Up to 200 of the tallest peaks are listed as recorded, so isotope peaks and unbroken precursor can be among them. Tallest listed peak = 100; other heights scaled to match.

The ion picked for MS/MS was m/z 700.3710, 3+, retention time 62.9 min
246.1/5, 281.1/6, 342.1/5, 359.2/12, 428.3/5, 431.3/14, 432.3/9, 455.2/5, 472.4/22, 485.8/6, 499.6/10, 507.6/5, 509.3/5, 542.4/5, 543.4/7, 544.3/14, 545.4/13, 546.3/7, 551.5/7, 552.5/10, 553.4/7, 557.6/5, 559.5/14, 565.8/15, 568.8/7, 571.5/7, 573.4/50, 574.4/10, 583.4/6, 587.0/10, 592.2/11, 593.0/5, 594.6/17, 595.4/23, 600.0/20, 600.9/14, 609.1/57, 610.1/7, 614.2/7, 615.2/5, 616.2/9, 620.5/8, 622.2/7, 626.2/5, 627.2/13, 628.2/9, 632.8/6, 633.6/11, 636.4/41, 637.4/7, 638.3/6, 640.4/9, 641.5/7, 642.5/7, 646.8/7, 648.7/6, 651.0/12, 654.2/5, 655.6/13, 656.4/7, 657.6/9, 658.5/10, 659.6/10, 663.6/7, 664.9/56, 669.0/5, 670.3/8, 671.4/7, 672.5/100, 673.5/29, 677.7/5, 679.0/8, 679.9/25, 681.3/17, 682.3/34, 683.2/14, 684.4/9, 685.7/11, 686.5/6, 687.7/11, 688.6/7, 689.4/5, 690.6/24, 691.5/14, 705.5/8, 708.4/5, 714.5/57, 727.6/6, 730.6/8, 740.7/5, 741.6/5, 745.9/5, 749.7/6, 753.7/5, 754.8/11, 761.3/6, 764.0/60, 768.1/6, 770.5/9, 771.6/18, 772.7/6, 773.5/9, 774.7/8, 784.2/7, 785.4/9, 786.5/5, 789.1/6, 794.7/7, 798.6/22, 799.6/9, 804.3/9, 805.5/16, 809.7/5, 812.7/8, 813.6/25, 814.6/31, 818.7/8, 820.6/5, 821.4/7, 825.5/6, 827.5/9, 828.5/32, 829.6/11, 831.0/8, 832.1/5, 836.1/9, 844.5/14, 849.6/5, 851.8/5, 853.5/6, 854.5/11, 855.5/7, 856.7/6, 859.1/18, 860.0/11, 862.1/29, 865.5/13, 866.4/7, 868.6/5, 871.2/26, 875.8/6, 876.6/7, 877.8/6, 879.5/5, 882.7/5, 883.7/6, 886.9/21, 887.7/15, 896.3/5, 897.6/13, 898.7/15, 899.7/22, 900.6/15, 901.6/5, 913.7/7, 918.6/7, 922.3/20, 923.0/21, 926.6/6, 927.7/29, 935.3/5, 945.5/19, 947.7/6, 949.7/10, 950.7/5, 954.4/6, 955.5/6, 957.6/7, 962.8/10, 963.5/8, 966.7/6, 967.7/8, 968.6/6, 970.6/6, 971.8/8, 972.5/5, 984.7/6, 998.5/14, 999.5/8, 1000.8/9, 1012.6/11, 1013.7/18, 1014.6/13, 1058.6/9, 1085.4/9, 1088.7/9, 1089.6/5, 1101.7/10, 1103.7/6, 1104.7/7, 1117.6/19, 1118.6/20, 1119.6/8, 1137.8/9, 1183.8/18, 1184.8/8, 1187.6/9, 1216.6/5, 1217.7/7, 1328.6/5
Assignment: VGVAFGSHGWSGEGVVTLIAR, 99%
Modifications: none
Chemical formula: C95H147N27O27
Error: -2.3 ppm
Intensity explained: 29%
Bonds covered: 12 of 20
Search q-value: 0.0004
Fragment assignments:
246.1	y2
359.2	y3
472.4	y4
573.4	y5
574.4	y5 isotope
636.4	b13 2+
664.9	b14 2+
672.5	y6
673.5	y6 isotope
714.5	b15 2+
764.0	b16 2+
771.6	y7
772.7	y7 isotope
813.6	y16 2+
814.6	b17 2+
828.5	y8
829.6	y8 isotope
871.2	b18 2+
886.9	y17 2+
927.7	b19 2+
957.6	y9
998.5	b10
999.5	b10 isotope
1000.8	y20 2+
1101.7	y11
1328.6	b14

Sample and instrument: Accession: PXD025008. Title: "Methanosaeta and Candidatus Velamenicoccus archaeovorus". Recorded for this sample: run type: fraction series; organism: Methanosaeta and Candidatus Velamenicoccus archaeovorus (enrichment culture); material: cells; medium: methanogenic medium with limonene as carbon source; fraction: gel slice 10. Enzymatic digestion was performed using trypsin. The instrument in this experiment was LTQ Orbitrap Velos; ions were fragmented by CID. MS2 resolution: low (0.5 m/z tolerance).